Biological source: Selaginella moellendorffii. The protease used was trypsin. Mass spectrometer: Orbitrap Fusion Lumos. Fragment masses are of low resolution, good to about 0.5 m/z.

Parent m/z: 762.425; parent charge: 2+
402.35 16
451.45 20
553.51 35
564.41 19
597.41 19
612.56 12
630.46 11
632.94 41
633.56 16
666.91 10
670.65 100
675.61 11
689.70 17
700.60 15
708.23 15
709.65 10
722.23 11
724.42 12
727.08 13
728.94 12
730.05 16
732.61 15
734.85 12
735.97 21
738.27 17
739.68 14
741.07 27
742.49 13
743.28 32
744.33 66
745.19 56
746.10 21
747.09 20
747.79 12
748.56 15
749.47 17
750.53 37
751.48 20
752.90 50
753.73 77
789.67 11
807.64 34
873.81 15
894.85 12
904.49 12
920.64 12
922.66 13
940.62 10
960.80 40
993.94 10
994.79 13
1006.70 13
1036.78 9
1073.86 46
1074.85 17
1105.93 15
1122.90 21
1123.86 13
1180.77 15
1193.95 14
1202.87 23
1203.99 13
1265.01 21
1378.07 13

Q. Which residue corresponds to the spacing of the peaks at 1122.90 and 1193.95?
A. Measured gap 71.05 versus residue mass 71.04: a match to alanine (A).

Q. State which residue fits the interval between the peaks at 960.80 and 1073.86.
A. The observed gap, 113.06, agrees with the residue mass of leucine or isoleucine (L/I), 113.08.

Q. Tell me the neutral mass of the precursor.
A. In daltons, 1522.835, from (m/z − 1.00728) × 2.

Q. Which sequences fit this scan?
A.
* ALHELSDKVEAAIK: 99%

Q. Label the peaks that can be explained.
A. y4 = 402.35 | b4 = 451.45 | b5 = 564.41 | y6-H2O = 612.56 | y6 = 630.46 | b12++ = 632.94 | b6-H2O = 633.56 | y12++ = 670.65 | y13++ = 727.08 | b7-H2O = 748.56 | precursor-H2O++ = 753.73 | y8 = 873.81 | b8 = 894.85 | y9 = 960.80 | b9 = 993.94 | y10 = 1073.86 | y10 isotope = 1074.85 | b10 = 1122.90 | b10 isotope = 1123.86 | b11 = 1193.95 | y11 = 1202.87 | y11 isotope = 1203.99 | b12 = 1265.01 | b13 = 1378.07

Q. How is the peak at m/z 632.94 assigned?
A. m/z 632.94, ion b12++, the first 12 residues (ALHELSDKVEAA), charge 2+.

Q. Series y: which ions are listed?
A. y4, y6, y8, y9, y10, y11, y12 and y13.